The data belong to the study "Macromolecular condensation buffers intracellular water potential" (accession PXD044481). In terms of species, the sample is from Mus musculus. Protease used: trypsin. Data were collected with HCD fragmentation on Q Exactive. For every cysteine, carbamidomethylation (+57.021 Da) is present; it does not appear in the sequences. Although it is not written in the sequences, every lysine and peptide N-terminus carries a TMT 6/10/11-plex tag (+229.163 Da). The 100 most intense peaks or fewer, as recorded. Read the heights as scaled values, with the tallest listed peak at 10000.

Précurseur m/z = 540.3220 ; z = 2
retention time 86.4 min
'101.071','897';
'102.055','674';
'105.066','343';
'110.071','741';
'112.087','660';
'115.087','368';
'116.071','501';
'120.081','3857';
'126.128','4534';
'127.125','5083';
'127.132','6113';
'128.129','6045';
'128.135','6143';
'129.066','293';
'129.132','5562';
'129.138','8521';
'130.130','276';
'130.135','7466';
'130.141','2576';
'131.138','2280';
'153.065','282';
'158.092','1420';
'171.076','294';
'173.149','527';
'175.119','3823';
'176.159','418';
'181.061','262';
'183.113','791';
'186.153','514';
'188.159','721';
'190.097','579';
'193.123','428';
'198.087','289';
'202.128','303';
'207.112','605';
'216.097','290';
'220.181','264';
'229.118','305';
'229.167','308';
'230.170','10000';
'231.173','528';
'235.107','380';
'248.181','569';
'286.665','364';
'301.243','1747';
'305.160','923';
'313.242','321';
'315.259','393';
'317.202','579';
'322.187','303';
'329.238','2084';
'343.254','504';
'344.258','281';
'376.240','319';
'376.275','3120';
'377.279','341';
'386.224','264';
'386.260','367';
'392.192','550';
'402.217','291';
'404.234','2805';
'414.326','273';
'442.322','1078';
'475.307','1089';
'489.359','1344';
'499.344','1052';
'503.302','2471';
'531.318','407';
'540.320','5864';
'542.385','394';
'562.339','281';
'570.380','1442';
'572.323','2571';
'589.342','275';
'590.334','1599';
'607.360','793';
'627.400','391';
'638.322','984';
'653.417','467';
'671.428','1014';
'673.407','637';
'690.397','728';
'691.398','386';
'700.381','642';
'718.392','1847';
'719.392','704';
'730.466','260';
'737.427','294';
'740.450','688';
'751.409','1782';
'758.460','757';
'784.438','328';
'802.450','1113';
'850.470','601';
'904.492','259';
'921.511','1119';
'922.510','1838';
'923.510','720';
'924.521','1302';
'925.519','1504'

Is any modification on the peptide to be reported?
No, nothing to report.

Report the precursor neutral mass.
Using (m/z − 1.00728) × 2, the mass is 1078.629 Da.

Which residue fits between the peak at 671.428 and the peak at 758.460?
The difference is 87.032, which corresponds to serine (S), residue mass 87.032.

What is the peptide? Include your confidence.
#1 VLGATSFR [0.99]

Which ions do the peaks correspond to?
* 175.119 = y(1)
* 322.187 = y(2)
* 638.322 = y(6)
* 751.409 = y(7)
* 329.238 = b(1)
* 442.322 = b(2)
* 499.344 = b(3)
* 570.380 = b(4)
* 671.428 = b(5)
* 758.460 = b(6)
* 158.092 = y(1)-17
* 305.160 = y(2)-17
* 392.192 = y(3)-17
* 653.417 = b(5)-18
* 740.450 = b(6)-18
* 301.243 = a(1)
* 414.326 = a(2)
* 542.385 = a(4)
* 730.466 = a(6)
* 531.318 = prec-18^2
* 540.320 = prec^2
* 112.087 = R-17 immonium
* 120.081 = F immonium
* 230.170 = intact tag
* 126.128 = reporter ion
* 127.125 = reporter ion
* 127.132 = reporter ion
* 128.129 = reporter ion
* 128.135 = reporter ion
* 129.132 = reporter ion
* 129.138 = reporter ion
* 130.130 = reporter ion
* 130.135 = reporter ion
* 130.141 = reporter ion
* 131.138 = reporter ion
* 231.173 = intact tag 13C

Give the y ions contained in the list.
y1, y2, y6 and y7.

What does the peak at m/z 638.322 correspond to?
At m/z 638.322 the ion is y(6), which denotes the last 6 residues (GATSFR), charge 1+.

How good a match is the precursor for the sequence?
Calculated m/z: 540.3242; error: -4.0 ppm.